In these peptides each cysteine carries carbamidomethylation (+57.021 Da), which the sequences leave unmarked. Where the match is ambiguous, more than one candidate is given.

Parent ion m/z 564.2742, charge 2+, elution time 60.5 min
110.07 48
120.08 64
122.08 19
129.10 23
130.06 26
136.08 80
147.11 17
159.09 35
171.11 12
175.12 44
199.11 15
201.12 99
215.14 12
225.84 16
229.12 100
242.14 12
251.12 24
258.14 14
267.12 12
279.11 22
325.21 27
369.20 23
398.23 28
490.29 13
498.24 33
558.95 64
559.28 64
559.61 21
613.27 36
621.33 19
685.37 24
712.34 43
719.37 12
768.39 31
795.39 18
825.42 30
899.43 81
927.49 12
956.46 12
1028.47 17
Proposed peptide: VEMFMTIEK - 0.99
Mods: none
Elemental formula: C50H82N10O15S2
Calculated mass: 1126.5403 Da
Mass error: -5.7 ppm
Cleavage: one end was not made by the enzyme
Peak annotations:
120.08  immonium F
129.10  y1-H2O
147.11  y1
201.12  a2
229.12  b2
258.14  y2-H2O
490.29  y4
621.33  y5
768.39  y6
899.43  y7
1028.47  y8

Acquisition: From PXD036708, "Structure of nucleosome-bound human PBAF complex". The sample was sourced from Homo sapiens. Sample details: strain: Expi293F; material: purified recombinant PBAF complex bound to acetylated nucleosome; treatment: DSS cross-linking with ADP-BeF3. The sample was digested using trypsin. Instrument: Q Exactive, HCD.